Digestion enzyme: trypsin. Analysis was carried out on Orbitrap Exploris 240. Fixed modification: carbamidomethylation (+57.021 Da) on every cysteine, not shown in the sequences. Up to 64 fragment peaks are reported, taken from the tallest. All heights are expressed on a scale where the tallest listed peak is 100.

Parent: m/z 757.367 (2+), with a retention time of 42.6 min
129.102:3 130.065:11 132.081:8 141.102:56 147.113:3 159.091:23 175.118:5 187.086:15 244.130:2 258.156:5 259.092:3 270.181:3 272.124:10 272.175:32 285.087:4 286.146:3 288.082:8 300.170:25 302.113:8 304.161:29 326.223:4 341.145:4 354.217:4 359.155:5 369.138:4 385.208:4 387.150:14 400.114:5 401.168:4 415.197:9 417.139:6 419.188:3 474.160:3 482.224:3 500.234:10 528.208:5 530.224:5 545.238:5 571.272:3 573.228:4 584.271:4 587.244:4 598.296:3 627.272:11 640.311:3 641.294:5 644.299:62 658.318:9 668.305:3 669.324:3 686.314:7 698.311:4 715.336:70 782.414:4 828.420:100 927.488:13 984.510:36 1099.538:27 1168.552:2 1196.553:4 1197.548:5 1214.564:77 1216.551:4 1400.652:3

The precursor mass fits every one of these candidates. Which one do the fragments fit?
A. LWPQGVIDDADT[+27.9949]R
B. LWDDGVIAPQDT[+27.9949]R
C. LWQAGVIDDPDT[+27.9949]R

B, that is, LWDDGVIAPQDT[+27.9949]R.

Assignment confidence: 0.90
Interpreted peaks:
175.118 y1
304.161 y2
419.188 y3
644.299 y5
715.336 y6
828.420 y7
927.488 y8
984.510 y9
1099.538 y10
1214.564 y11
1400.652 y12
300.170 b2
415.197 b3
530.224 b4
587.244 b5
686.314 b6
627.272 y5-NH3
698.311 y6-NH3
1196.553 y11-H2O
668.305 b6-H2O
272.175 a2
658.318 a6
270.181 int GVI
272.124 int DGV
288.082 int DDG
302.113 int WD
341.145 int PQD
385.208 int DGVI
387.150 int DDGV
417.139 int WDD
474.160 int WDDG
159.091 immonium W
1197.548 y11-H2O M+1